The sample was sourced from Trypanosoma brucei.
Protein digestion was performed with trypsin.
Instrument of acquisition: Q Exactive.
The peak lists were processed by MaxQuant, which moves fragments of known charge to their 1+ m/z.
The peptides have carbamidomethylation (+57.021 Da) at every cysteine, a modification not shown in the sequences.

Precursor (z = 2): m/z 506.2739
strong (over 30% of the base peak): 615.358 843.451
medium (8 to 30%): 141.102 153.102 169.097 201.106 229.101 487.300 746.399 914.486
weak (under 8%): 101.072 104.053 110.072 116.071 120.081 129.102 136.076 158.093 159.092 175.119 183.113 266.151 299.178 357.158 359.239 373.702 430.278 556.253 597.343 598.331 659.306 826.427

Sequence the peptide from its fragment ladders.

The precursor appears at m/z 506.2739 with charge 2+; its neutral mass is 1010.533 Da.

We read the y series from the C-terminus, starting from water plus a proton (19.018):
y1 175.119: +156.101 = R
y3 359.239: +184.120 = a gap consistent with A + L/I
y4 430.278: +71.039 = A
y5 487.300: +57.022 = G
y6 615.358: +128.058 = Q
y7 746.399: +131.041 = M
y8 843.451: +97.052 = P
y9 914.486: +71.035 = A
Intact peptide (MH+) less the final y ion: 97.05 = P

We read the b series from the N-terminus, starting from a proton (1.007):
b2 169.097: +168.090 = a gap consistent with A + P
b3 266.151: +97.054 = P

Reading, N- to C-terminus: PAPMQGA[184.120 Da]R (unresolved stretches are given as masses).

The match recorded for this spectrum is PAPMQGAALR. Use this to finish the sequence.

The gap of 184.120 is AL, calculated 184.121.
The peptide's calculated mass is 1010.533 Da.

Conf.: 0.99
Fragment assignments:
101.072  imm(Q)
104.053  imm(M)
141.102  a2
158.093  y1-NH3
169.097  b2
175.119  y1
201.106  internal PM-CO
229.101  internal PM
266.151  b3
357.158  internal PMQ
359.239  y3
373.702  y7++
430.278  y4
487.300  y5
556.253  internal PMQGAA
598.331  y6-NH3
615.358  y6
746.399  y7
826.427  y8-NH3
843.451  y8
914.486  y9